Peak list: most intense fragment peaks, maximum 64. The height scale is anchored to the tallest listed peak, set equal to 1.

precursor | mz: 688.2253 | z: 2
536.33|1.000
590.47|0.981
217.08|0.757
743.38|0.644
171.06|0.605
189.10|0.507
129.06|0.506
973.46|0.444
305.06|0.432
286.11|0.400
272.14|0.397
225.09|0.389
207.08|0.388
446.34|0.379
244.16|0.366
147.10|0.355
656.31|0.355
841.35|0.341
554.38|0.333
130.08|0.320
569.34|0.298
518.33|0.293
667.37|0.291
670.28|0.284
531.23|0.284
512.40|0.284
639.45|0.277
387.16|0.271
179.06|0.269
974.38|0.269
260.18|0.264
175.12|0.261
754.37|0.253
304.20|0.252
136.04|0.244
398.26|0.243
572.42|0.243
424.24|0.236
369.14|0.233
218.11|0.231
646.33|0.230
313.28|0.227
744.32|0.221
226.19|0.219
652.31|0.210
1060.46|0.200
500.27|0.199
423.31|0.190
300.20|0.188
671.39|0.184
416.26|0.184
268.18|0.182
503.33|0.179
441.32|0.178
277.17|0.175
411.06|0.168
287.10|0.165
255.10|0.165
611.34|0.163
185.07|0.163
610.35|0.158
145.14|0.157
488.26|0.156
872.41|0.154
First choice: HS(ph)PTEDDES(ph)AK, probability 98%
Modified residues: phosphorylation on S2 and phosphorylation on S9
Mass error: -1.3 ppm
Stretches of unproven order: H1-S2, P3-T4, E5-A10
Annotated peaks: y9 2+ (536.33) | y1-H2O (129.06) | y9-H3PO4 (973.46) | b2 (305.06) | b2-H3PO4 (207.08) | y1 (147.10) | y5-H3PO4 (531.23) | prec-H3PO4 2+ (639.45) | b3-H3PO4 (304.20) | y6-H3PO4 (646.33) | b9-H3PO4 (1060.46) | y4-H3PO4 (416.26) | b4 (503.33) | a2 (277.17)

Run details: The sample material stems from Mus musculus. These spectra were measured on Orbitrap Fusion Lumos. Fragment tolerance: 0.5 m/z.